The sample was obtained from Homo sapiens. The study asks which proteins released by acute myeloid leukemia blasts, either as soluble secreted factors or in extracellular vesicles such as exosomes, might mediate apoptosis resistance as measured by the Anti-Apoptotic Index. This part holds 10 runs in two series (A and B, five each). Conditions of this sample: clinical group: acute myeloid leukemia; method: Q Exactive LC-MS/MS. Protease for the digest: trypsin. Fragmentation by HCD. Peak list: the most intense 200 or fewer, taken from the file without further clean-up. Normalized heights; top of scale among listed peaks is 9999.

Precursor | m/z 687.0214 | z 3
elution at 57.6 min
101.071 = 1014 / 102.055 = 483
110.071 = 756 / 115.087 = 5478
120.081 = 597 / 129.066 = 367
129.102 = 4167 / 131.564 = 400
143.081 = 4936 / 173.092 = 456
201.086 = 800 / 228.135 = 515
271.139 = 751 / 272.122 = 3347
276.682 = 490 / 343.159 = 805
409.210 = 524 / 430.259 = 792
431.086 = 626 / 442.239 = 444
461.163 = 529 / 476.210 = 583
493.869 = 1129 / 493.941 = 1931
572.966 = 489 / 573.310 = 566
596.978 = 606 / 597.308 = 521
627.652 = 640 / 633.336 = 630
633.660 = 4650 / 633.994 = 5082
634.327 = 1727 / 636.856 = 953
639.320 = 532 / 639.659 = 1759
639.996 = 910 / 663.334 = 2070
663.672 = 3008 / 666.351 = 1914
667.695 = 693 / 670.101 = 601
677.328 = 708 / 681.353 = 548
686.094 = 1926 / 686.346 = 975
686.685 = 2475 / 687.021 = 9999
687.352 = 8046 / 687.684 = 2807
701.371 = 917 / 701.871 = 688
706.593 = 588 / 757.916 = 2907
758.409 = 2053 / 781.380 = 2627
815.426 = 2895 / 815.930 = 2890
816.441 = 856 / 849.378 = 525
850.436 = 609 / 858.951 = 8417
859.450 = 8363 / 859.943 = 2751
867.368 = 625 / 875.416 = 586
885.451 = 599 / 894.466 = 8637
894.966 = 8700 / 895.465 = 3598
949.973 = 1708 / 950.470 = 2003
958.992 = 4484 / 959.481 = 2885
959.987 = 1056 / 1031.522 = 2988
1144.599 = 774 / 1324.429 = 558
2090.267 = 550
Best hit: AAQ(+0.98)ASDLEKIHLDEKSFR
Probability: 99%
Modifications: deamidation on Q3
Elemental formula: C89H143N25O31
Mass error: +2.0 ppm
Explained intensity: 52%
Bond coverage: 14 of 17
Protein match: Transaldolase (TALDO1, P37837)
Species: Homo sapiens
Measured neutral mass: 2058.042 Da
Residues the ladder does not order: E14-K15, S16-R18
Fragment annotation:
409.210: y3
666.351: y5
781.380: y6
894.466: y7
1031.522: y8
1144.599: y9
636.856: y10(2+)
701.371: y11(2+)
757.916: y12(2+)
815.426: y13(2+)
858.951: y14(2+)
958.992: y16(2+)
639.659: y16(3+)
663.334: y17(3+)
143.081: b2
272.122: b3
343.159: b4
850.436: y14-17(2+)
885.451: y15-18(2+)
949.973: y16-18(2+)
115.087: a2
681.353: parent-17(3+)
173.092: AQ(+0.98)-28 internal
201.086: AQ(+0.98) internal
102.055: Imm-E
110.071: Imm-H
120.081: Imm-F
639.996: y16(3+)+i
663.672: y17(3+)+i
701.871: y11(2+)+i
815.930: y13(2+)+i
859.450: y14(2+)+i
895.465: y7+i
950.470: y16-18(2+)+i